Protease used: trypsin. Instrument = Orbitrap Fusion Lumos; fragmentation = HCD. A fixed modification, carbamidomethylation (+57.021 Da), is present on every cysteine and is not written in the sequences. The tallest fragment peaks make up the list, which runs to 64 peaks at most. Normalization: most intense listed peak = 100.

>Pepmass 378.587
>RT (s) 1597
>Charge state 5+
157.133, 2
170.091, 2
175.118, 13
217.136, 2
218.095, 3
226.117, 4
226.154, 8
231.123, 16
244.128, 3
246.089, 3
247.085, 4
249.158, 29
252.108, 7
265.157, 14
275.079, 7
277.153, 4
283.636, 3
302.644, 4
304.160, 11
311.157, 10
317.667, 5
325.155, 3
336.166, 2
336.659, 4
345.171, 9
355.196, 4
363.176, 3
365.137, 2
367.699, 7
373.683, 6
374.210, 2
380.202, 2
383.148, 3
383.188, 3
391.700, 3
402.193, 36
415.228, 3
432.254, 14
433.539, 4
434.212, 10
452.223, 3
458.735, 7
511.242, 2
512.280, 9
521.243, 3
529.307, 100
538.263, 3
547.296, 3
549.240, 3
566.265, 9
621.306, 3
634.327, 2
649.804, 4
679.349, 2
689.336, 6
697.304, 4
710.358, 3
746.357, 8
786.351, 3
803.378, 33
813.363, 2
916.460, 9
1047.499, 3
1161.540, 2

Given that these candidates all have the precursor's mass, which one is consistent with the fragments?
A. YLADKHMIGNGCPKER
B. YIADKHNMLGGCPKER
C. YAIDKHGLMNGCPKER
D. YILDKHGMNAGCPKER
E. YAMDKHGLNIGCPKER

B - YIADKHNMLGGCPKER. In terms of matched b and y ions, the counts are 14 for A, 20 for B, 12 for C, 12 for D and 9 for E.

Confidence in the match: very high, 99%
Peaks accounted for:
175.118 → y1
218.095 → internal NM-CO
226.154 → internal PK
244.128 → internal DK
246.089 → internal NM
249.158 → a2
252.108 → internal HN
265.157 → y4++
275.079 → internal GGC
277.153 → b2
304.160 → y2
325.155 → b8+++
336.166 → y5-H2O++
336.659 → y5-NH3++
345.171 → y5++
355.196 → internal PKE
373.683 → y6++
380.202 → internal KHN
383.148 → internal HNM
402.193 → y7++
415.228 → y3-NH3
432.254 → y3
433.539 → y11+++
452.223 → internal ADKH
458.735 → y8++
511.242 → internal KHNM
512.280 → y4-NH3
529.307 → y4
538.263 → y14+++
649.804 → y11++
689.336 → y5
710.358 → b6-H2O
746.357 → y6
786.351 → y7-NH3
803.378 → y7
916.460 → y8
1047.499 → y9
1161.540 → y10